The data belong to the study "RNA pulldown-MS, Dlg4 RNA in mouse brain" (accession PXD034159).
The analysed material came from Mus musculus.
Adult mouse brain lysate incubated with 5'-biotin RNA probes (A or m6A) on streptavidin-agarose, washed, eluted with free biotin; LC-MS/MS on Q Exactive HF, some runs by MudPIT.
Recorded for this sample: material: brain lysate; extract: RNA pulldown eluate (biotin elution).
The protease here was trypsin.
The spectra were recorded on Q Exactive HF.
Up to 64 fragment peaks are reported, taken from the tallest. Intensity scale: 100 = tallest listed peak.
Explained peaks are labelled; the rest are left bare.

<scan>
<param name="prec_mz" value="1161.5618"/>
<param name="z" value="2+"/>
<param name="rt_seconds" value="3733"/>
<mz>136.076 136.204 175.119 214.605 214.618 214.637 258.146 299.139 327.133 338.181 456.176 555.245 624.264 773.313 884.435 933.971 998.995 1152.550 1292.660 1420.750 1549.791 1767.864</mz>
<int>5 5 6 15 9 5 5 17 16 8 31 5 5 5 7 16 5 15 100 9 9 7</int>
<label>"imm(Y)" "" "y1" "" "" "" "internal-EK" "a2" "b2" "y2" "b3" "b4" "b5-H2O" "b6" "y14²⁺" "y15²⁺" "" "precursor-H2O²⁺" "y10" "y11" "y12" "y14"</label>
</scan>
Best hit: YYEVSMEKPHLTYLTEYR (90%)
Matched intensity: 87% | Bonds covered: 8 of 17 | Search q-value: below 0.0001 | From protein: Coronin-2A (Coro2a, Q8C0P5) | Residues: 297-314 | Neutral mass: 2321.109 Da | Stretches of unproven order: S5-M6, P9-E16